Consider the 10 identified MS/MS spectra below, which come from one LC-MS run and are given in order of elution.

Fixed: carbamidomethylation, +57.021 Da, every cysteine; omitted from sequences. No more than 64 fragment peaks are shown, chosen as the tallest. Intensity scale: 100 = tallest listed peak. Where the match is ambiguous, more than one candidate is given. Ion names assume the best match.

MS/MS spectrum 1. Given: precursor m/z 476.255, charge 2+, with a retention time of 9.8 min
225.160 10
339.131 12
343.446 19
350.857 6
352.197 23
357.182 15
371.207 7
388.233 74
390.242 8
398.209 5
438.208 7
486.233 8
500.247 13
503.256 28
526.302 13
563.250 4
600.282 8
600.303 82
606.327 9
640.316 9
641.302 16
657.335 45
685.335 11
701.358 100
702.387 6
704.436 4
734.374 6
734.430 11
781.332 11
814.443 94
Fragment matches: y4 388.233, y5 +D 503.256, y6 +P 600.303, y7 +T 701.358, y8 +I 814.443, b3 +HIT 352.197, y4-NH3 371.207, y5-NH3 486.233
Likeliest peptide: HITPDAAAR [99%]
Elemental formula: C40H66N14O13
Matched intensity: 62%
Residues the ladder does not order: A6-R9

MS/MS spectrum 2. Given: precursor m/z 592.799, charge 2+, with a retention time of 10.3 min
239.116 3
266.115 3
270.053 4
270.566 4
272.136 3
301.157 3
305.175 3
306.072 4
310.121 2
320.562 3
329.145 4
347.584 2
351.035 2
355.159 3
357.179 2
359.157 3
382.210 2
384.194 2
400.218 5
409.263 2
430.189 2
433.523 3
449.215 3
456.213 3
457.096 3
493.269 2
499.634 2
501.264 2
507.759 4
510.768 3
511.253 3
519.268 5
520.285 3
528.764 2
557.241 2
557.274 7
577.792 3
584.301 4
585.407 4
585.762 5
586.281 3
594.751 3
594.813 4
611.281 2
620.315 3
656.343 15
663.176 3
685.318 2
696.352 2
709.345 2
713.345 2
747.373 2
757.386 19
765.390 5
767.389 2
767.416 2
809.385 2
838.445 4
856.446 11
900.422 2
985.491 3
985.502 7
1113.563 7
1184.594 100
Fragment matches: y5 519.268, y6 +H 656.343, y7 +T 757.386, y8 +V 856.446, y9 +E 985.491, y10++ +A 528.764, y11 +G 1113.563, y11++ 557.274, b4 329.145, b8 765.390, y5-H2O 501.264, y8-H2O 838.445, b6-H2O 511.253, b8-H2O 747.373, precursor 1184.594
Likeliest peptide: AGAEVTHVDASK [99%]
Elemental formula: C49H81N15O19
Matched intensity: 58%
Residues the ladder does not order: D9-K12

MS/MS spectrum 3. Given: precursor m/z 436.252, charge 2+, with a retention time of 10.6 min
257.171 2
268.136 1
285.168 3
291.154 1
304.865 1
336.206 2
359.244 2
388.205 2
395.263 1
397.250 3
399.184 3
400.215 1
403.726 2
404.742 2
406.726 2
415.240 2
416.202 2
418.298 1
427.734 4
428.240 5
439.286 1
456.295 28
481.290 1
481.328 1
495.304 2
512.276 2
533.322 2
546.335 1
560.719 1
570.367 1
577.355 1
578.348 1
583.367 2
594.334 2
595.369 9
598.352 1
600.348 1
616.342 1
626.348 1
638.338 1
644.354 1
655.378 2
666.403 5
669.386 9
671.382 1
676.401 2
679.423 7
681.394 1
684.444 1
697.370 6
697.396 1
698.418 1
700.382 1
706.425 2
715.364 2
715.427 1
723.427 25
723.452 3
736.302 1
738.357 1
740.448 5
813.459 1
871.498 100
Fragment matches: y3 +LAR 359.244, y4 +P 456.295, y7 +GAR 740.448, b4 416.202, b6 +PL 626.348, b7 +A 697.370, y5-NH3 595.369, y6-NH3 666.403, y7-NH3 723.427, b4-NH3 399.184, a6 598.352, a7 669.386, precursor-NH3++ 427.734, precursor 871.498, internal GAR 285.168
Likeliest peptide: MGARPLAR [99%]
Elemental formula: C36H66N14O9S
Matched intensity: 71%
Residues the ladder does not order: G2-R4

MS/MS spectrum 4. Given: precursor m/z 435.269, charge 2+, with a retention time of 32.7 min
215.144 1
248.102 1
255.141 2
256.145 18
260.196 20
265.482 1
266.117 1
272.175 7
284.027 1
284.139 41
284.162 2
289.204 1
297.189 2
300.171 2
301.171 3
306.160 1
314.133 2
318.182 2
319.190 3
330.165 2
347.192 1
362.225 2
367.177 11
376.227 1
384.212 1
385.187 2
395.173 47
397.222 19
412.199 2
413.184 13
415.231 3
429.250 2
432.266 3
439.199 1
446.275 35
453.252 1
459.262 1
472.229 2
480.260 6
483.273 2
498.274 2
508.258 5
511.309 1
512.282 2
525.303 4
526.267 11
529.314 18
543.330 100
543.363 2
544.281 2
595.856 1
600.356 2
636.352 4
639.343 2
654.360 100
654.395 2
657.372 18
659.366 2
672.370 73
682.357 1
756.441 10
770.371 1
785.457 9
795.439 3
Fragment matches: y3 +WVK 432.266, y4 +P 529.314, y5 +A 600.356, y6 +G 657.372, y7 +V 756.441, y3-NH3 415.231, y4-NH3 512.282
Likeliest peptide: LVGAPWVK [90%]
Elemental formula: C43H68N10O9
Matched intensity: 9%
Residues the ladder does not order: W6-K8

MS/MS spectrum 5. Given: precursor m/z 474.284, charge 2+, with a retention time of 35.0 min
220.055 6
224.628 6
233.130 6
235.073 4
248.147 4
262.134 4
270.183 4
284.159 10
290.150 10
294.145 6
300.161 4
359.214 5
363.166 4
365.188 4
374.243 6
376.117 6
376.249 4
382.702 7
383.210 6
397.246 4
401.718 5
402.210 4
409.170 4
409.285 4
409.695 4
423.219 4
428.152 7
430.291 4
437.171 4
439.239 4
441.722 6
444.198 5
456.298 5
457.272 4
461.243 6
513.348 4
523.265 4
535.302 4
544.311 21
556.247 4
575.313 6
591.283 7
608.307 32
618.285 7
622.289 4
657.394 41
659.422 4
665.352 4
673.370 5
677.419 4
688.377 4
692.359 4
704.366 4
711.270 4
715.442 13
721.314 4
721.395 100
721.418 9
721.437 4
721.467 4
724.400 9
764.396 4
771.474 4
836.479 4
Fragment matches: y3 +INK 374.243, y5 +SM[+15.9949] 608.307, y6 +L 721.395, y5-CH4SO 544.311, y5-NH3 591.283, y6-CH4SO 657.394, y6-NH3 704.366, b4-H2O 409.285, internal ILSM[+15.9949] 461.243
Likeliest peptide: LILSM[+15.9949]INK [90%]
Elemental formula: C42H78N10O12S
Matched intensity: 44%
Residues the ladder does not order: S4-M5, I6-K8

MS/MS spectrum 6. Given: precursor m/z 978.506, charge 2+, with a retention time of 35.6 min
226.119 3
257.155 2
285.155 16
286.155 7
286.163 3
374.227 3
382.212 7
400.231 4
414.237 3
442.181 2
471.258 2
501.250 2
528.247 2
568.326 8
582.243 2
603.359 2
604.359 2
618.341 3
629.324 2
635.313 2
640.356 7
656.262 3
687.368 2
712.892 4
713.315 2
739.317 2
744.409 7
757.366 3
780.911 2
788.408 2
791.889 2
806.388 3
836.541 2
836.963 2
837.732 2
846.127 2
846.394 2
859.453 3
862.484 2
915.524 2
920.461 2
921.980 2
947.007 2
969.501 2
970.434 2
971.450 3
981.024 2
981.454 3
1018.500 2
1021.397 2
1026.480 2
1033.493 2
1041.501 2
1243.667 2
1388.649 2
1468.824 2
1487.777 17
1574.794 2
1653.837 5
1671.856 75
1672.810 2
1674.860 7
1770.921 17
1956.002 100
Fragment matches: y4 400.231, y6 +PA 568.326, y13 1243.667, y15 +PM[+15.9949] 1487.777, y16 +S 1574.794, y17 +P 1671.856, y18 +V 1770.921, b3 +NAV 285.155, b4 +P 382.212, b7 +SPM[+15.9949] 713.315, b11 1041.501, b17 1653.837, y3-NH3 286.155, precursor-H2O++ 969.501, precursor 1956.002, internal APG 226.119, internal PSPM[+15.9949]V 528.247
Likeliest peptide: NAVPSPM[+15.9949]VGTAYLAPAPGAR [90%]
Elemental formula: C86H138N24O26S
Matched intensity: 70%
Residues the ladder does not order: N1-A2, P6-M7, V8-A11, Y12-A14, P15-A16, G18-R20

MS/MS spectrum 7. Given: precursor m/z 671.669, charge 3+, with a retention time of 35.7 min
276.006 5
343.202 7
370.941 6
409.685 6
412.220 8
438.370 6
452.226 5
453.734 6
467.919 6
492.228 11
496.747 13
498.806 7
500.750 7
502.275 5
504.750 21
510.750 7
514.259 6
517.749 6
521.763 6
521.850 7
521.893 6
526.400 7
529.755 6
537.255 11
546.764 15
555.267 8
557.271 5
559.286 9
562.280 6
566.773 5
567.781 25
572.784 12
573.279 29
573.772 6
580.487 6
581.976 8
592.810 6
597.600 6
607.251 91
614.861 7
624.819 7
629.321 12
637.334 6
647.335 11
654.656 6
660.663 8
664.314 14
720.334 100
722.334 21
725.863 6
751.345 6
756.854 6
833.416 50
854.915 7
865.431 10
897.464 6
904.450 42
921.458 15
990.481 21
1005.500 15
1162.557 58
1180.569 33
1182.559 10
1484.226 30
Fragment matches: y4 492.228, y5 +D 607.251, y6 +L 720.334, y7 +I 833.416, y8 +A 904.450, y9 +T 1005.500, y10++ +S 546.764, b7 664.314, b8 +S 751.345, b10 +IG 921.458, b11++ +S 504.750, b12++ +T 555.267, b13 +A 1180.569, b14++ +I 647.335, y11-NH3++ 566.773, b10-H2O++ 452.226, b11-H2O 990.481, b13-H2O 1162.557
Likeliest peptide: GGAQNHVSIGSTAILDDAMR [90%]
Elemental formula: C82H137N27O30S
Matched intensity: 56%
Residues the ladder does not order: G1-V7, I9-G10, D17-R20

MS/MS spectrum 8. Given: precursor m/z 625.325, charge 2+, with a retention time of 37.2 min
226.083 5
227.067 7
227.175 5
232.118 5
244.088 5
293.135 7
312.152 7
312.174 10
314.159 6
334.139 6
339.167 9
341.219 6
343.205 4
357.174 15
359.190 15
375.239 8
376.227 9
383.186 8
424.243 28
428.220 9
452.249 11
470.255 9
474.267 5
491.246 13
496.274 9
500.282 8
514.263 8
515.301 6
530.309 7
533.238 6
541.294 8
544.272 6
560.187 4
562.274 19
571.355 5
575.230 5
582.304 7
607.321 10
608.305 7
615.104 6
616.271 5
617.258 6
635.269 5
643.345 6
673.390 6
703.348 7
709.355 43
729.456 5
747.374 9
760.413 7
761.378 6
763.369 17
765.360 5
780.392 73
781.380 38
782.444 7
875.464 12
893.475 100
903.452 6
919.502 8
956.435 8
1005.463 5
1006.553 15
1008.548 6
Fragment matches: y4 491.246, y5 +A 562.274, y6 +F 709.355, y7 +A 780.392, y8 +L 893.475, y9 +I 1006.553, b2 +EN 244.088, b3 +I 357.174, b4 +L 470.255, b5 +A 541.294, y3-NH3 359.190, y5-H2O 544.272, y7-NH3 763.369, y8-H2O 875.464, b2-H2O 226.083, b2-NH3 227.067, b3-H2O 339.167, b4-H2O 452.249, internal IL 227.175, internal FAD 334.139, internal NIL 341.219
Likeliest peptide: ENILAFADQTK [99%]
Elemental formula: C55H88N14O19
Matched intensity: 54%
Residues the ladder does not order: E1-N2, D8-K11

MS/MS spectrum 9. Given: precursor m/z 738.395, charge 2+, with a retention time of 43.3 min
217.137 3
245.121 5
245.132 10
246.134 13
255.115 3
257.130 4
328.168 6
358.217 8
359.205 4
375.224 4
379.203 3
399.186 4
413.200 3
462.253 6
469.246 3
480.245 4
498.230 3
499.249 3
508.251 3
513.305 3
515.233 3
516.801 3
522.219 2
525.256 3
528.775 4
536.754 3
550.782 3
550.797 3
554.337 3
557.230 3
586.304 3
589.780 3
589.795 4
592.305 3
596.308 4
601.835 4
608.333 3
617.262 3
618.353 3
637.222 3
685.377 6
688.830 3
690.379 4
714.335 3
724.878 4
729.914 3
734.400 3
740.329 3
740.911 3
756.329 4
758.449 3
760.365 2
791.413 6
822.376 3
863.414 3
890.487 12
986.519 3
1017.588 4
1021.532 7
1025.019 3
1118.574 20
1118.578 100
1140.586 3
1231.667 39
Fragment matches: y3 +EVK 375.224, y4 +S 462.253, y6 +EV 690.379, y7 +T 791.413, y8 +V 890.487, y9 +M 1021.532, y10 +P 1118.578, y11 +L 1231.667, b2 +LM 245.132, b3 +L 358.217, b5 +PM 586.304, b6 +V 685.377, y10-H2O++ 550.782, a2 217.137, internal PMV 328.168
Likeliest peptide: LMLPMVTEVSEVK [99%]
Elemental formula: C65H114N14O20S2
Matched intensity: 54%
Residues the ladder does not order: L1-M2, E8-V9, E11-K13

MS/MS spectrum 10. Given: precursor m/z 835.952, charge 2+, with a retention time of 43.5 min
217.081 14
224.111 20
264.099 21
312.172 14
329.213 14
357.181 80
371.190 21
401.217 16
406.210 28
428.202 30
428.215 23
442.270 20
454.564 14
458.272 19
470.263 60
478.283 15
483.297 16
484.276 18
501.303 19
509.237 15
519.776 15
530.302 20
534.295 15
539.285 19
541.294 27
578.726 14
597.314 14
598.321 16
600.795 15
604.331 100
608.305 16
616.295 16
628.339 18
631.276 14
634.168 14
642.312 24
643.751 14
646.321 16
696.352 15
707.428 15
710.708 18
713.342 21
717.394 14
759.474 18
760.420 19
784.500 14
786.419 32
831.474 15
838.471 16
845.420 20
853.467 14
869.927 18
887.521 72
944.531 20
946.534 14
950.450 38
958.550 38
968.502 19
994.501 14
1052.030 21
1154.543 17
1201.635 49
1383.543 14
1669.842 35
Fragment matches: y6 604.331, y9 +LAV 887.521, y10 +A 958.550, y13 +GDA 1201.635, y17++ 786.419, b4 357.181, b5 +I 470.263, b7 +GD 642.312, b8 +A 713.342, b11 +ALA 968.502, y3-H2O 329.213, a5 442.270
Likeliest peptide: VAGEIGDAALAVAADISK [90%]
Elemental formula: C72H123N19O26
Matched intensity: 36%
Residues the ladder does not order: A2-E4, G6-D7, L10-A11, A13-K18

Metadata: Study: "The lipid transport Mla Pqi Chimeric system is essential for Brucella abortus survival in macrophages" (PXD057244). The origin of the sample is Brucella abortus. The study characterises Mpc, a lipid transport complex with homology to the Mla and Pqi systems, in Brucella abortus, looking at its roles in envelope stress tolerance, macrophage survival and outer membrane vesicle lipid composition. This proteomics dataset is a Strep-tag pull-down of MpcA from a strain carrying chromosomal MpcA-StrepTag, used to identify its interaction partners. Sample details: material: cell lysate; extract: Strep-tag affinity pull-down of MpcA (MagStrep XT beads). Proteolysis: trypsin. Data were collected on timsTOF Pro.